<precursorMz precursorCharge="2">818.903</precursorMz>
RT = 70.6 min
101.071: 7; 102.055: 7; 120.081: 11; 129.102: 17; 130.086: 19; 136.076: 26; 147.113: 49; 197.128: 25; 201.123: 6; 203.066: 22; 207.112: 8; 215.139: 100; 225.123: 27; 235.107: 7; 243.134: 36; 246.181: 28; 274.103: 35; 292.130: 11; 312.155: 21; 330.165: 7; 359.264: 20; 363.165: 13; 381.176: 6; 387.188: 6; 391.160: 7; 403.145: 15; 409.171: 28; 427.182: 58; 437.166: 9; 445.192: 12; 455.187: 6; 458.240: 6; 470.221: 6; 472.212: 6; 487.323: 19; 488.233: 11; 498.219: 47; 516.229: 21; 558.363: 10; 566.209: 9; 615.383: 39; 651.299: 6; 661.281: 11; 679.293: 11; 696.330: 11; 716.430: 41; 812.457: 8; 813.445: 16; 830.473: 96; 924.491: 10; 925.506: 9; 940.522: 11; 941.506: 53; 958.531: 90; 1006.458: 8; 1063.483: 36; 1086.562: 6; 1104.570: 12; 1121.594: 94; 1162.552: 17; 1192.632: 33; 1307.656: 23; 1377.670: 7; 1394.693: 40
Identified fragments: 215.14 a2 | 830.47 y8 | 1121.59 y10 | 958.53 y9 | 427.18 b4-H2O | 941.51 y9-NH3 | 147.11 y1 | 498.22 b5-H2O | 716.43 y7 | 1394.69 y13 | 615.38 y6 | 243.13 b2 | 274.10 internal SDA | 1192.63 y11 | 246.18 y2 | 225.12 b2-H2O | 136.08 immonium Y | 1307.66 y12 | 203.07 internal SD | 516.23 b5 | 312.16 b3-H2O | 359.26 y3 | 130.09 y1-NH3 | 487.32 y4 | 129.10 y1-H2O | 813.45 y8-NH3 | 363.17 internal AYQ | 445.19 b4 | 1104.57 y10-NH3 | 940.52 y9-H2O | 679.29 b6 | 661.28 b6-H2O | 488.23 a5 | 292.13 internal YQ | 558.36 y5 | 437.17 internal SDAY | 812.46 y8-H2O | 207.11 internal AY-CO | 102.06 a1 | 235.11 internal AY | 1377.67 y13-NH3 | 101.07 immonium Q | 330.17 b3 | 651.30 a6 | 387.19 internal LSDA | 201.12 internal LS
Peptide: ELSDAYQNTGAQLVK
Match confidence: fairly high, 90%
PTMs: none | Chemical formula: C70H113N19O26 | Intensity explained: 85% | Source protein: Chaperonin GroEL (groL, A0A414L7M1) | Residues: 60-74 | Observed mass: 1635.791 Da | Peptide ends: one end was not made by the enzyme

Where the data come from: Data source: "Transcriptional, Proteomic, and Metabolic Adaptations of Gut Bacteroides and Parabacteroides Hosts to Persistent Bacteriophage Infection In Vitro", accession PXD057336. The peptides come from proteins digested with trypsin. Recorded with HCD fragmentation (instrument: Orbitrap Exploris 480).